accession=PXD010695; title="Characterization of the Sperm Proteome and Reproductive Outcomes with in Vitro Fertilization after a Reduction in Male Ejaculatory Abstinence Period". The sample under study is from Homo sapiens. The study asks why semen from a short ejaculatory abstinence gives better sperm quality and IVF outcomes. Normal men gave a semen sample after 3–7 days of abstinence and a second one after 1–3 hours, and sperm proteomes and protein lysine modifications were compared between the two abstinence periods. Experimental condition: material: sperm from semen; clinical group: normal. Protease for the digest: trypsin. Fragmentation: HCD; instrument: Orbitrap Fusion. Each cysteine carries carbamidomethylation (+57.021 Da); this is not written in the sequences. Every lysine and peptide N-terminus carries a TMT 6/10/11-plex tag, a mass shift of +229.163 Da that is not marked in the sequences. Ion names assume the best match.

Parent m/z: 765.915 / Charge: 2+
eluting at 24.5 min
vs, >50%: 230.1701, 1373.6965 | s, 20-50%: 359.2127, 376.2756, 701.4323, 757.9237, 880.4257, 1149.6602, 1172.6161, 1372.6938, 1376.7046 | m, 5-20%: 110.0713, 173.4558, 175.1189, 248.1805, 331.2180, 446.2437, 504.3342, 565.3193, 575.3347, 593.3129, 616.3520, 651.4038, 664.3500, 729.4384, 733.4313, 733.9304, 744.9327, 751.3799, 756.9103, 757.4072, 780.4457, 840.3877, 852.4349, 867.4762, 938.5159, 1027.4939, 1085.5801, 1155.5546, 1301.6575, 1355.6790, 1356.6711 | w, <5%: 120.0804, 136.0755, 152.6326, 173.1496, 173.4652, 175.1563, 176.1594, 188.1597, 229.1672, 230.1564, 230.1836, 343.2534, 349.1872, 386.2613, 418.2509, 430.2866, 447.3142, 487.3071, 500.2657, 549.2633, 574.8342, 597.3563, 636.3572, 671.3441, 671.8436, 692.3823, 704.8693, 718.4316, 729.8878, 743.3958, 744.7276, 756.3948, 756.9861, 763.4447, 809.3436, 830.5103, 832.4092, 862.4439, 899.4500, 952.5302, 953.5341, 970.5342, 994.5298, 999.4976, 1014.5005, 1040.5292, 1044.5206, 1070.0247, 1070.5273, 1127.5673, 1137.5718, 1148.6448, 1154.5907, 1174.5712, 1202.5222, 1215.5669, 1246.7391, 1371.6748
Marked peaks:
* 376.2756 = y1 +K
* 504.3342 = y2 +Q
* 651.4038 = y3 +F
* 780.4457 = y4 +E
* 867.4762 = y5 +S
* 938.5159 = y6 +A
* 1085.5801 = y7 +F
* 1172.6161 = y8 +S
* 359.2127 = b1 +E
* 446.2437 = b2 +S
* 593.3129 = b3 +F
* 664.3500 = b4 +A
* 751.3799 = b5 +S
* 880.4257 = b6 +E
* 1027.4939 = b7 +F
* 1155.5546 = b8 +Q
* 487.3071 = y2-17
* 331.2180 = a1
* 418.2509 = a2
* 565.3193 = a3
* 636.3572 = a4
* 852.4349 = a6
* 999.4976 = a7
* 756.9103 = p-18(2+)
* 757.4072 = p-17(2+)
* 120.0804 = Imm-F
* 230.1701 = whole tag
Peptide: ESFASEFQK - 0.99
PTMs: only the fixed ones | Chemical formula: C64[13C]8H109N13[15N]2O21 | Theoretical neutral mass: 1529.8132 Da | From protein: E3 ubiquitin-protein ligase DTX3L (DTX3L, Q8TDB6) | Protein's organism: Homo sapiens | Precursor neutral mass: 1529.815 Da